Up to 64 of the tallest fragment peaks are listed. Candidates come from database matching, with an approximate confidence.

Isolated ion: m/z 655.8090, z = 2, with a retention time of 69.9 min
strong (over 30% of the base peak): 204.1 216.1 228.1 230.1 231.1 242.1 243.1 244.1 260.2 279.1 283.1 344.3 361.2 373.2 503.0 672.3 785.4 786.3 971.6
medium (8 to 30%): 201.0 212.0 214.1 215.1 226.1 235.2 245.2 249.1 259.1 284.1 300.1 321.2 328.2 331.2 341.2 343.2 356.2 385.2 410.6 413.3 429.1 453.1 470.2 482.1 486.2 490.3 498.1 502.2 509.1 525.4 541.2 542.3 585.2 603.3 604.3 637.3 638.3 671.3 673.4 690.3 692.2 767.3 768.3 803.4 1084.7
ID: NEEETSLFTQL (prob. 99%)
Mods: none; Elemental formula: C56H87N13O23; Calculated monoisotopic mass: 1309.6038 Da; Error: -0.3 ppm; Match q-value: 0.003; Taxon: Arabidopsis thaliana; Cleavage: one end was not made by the enzyme; Stretches of unproven order: N1-E3, Q10-L11
Fragment matches:
a2 216.1
b2-H2O 226.1
y2-H2O 242.1
y2 260.2
y3-H2O 343.2
b3-NH3 356.2
y3 361.2
b3 373.2
y4-H2O 490.3
b4 502.2
b5-H2O 585.2
b5 603.3
b6-H2O 672.3
b6 690.3
b7-H2O 785.4
b7 803.4

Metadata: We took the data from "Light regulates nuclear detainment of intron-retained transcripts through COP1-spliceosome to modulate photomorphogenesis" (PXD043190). This one is from Arabidopsis thaliana. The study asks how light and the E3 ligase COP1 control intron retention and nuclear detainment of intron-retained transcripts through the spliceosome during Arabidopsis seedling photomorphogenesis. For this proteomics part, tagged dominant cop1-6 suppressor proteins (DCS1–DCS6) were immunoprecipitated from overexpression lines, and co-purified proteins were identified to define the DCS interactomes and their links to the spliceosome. Conditions of this sample: genotype: DCS5 overexpression (YFP tag); treatment: immunoprecipitation bait DCS5 (YFP tag). Proteins were proteolysed with trypsin. Spectra were acquired by HCD fragmentation; the instrument was Orbitrap Fusion. Low-resolution MS/MS; allow 0.5 m/z on fragment masses.